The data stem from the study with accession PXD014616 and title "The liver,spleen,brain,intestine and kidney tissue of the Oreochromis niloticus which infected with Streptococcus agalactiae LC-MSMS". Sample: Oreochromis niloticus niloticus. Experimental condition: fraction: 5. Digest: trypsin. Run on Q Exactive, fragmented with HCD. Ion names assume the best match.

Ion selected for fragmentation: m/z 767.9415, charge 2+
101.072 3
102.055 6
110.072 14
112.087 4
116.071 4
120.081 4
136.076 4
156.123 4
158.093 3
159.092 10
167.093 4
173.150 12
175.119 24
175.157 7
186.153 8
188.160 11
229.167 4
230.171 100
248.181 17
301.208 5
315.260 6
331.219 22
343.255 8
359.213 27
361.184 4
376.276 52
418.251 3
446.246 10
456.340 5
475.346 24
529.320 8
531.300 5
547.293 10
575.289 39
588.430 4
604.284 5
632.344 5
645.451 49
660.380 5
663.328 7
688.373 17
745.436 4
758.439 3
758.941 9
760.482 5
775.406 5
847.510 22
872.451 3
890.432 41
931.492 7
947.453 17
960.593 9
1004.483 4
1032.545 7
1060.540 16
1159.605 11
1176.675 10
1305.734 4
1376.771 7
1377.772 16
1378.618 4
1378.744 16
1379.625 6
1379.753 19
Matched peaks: y1 = 376.276; y2 = 475.346; y3 = 588.430; y4 = 645.451; y5 = 760.482; y6 = 847.510; y7 = 960.593; y9 = 1176.675; b1 = 359.213; b2 = 446.246; b3 = 575.289; b4 = 688.373; b5 = 775.406; b6 = 890.432; b7 = 947.453; b8 = 1060.540; b9 = 1159.605; a1 = 331.219; a2 = 418.251; a3 = 547.293; a4 = 660.380; a8 = 1032.545; precursor-18^2+ = 758.941; E immonium = 102.055; intact tag = 230.171
Suggested sequence: (tmt)-ESEISDGIVK(tmt)
P(correct): 0.99
Not ruled out: none
Modified residues: a TMT 6/10/11-plex tag on the N-terminus and a TMT 6/10/11-plex tag on K10; Molecular formula: C61[13C]8H117N13[15N]2O23; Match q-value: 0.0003; Protein: Complement component c3a, duplicate 5 (LOC100691379, I3KHS6); Residues: 919-928; Taxon: Oreochromis niloticus; Precursor neutral mass: 1533.868 Da